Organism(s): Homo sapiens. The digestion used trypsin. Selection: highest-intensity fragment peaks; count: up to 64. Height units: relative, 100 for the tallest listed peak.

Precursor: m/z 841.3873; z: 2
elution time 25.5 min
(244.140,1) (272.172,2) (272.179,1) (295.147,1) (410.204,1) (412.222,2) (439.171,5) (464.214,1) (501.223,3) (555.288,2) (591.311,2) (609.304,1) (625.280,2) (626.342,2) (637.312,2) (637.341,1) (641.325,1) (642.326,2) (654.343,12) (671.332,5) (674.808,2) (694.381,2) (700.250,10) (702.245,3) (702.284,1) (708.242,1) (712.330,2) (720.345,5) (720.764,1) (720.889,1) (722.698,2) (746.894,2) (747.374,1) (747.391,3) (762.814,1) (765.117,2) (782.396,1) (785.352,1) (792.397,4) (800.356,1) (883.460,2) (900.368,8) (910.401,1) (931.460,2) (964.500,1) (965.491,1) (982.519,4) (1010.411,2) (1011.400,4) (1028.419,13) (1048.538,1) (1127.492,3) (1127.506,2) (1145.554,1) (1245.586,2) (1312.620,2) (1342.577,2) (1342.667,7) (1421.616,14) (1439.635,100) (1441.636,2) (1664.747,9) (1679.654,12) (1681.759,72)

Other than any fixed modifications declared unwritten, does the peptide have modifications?
Reportable modification: yes; carbamidomethylation on C11 and phosphorylation on S12.

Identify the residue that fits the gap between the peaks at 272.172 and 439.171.
Gap: 166.999 | Match: serine (S) with phosphorylation | Residue mass: 166.998

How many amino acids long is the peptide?
Length: 14 residues.

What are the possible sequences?
LEPTNVQTVTC[Carbamidomethyl]S[Phospho]PR - firm, 99%

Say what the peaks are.
272.172 [y2], 412.222 [internal PTNV], 439.171 [y3], 501.223 [y4-H3PO4], 555.288 [b5], 637.312 [b6-NH3], 641.325 [internal PTNVQT], 654.343 [b6], 671.332 [y12-H3PO4++], 700.250 [y5], 782.396 [b7], 792.397 [prec-H3PO4++], 883.460 [b8], 900.368 [y7], 964.500 [b9-H2O], 965.491 [b9-NH3], 982.519 [b9], 1010.411 [y8-H2O], 1011.400 [y8-NH3], 1028.419 [y8], 1127.492 [y9], 1312.620 [b12-H3PO4], 1342.577 [y11], 1421.616 [y12-H2O], 1439.635 [y12], 1681.759 [prec]

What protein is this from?
Cell division control protein 6 homolog (CDC6, Q99741), residues 34 to 47.